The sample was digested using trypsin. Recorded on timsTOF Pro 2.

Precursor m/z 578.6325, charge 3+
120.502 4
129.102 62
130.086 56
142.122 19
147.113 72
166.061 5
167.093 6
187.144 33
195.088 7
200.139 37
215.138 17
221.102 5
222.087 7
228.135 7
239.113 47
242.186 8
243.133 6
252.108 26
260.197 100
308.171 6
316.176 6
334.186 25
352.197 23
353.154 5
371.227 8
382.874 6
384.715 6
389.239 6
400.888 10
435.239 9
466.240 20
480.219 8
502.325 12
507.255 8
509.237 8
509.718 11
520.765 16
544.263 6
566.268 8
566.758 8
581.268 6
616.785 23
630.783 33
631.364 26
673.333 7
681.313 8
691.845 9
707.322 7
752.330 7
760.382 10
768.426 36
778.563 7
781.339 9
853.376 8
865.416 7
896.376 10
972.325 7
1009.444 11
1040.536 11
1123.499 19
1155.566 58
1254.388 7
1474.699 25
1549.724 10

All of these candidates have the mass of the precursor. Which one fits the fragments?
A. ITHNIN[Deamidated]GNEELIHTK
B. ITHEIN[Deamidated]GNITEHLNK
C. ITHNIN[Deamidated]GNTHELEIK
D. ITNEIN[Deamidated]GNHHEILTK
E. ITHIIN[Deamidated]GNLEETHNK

ITHNIN[Deamidated]GNTHELEIK (C). Count the b and y ions that match: 12 for A, 5 for B, 20 for C, 5 for D and 5 for E.

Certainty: 99%
Fragment ions: 147.113 = y1; 260.197 = y2; 389.239 = y3; 502.325 = y4; 631.364 = y5; 768.426 = y6; 384.715 = y6++; 435.239 = y7++; 1040.536 = y9; 520.765 = y9++; 1155.566 = y10; 691.845 = y12++; 760.382 = y13++; 507.255 = y13+++; 215.138 = b2; 352.197 = b3; 466.240 = b4; 865.416 = b8; 616.785 = b11++; 673.333 = b12++; 1474.699 = b13; 129.102 = y1-H2O; 130.086 = y1-NH3; 242.186 = y2-H2O; 371.227 = y3-H2O; 334.186 = b3-H2O; 187.144 = a2; 200.139 = internal-NI-CO; 221.102 = internal-TH-H2O; 228.135 = internal-NI; 239.113 = internal-TH; 243.133 = internal-EL; 252.108 = internal-HN; 353.154 = internal-THN; 480.219 = internal-HNIN[Deamidated]; 509.237 = internal-HELE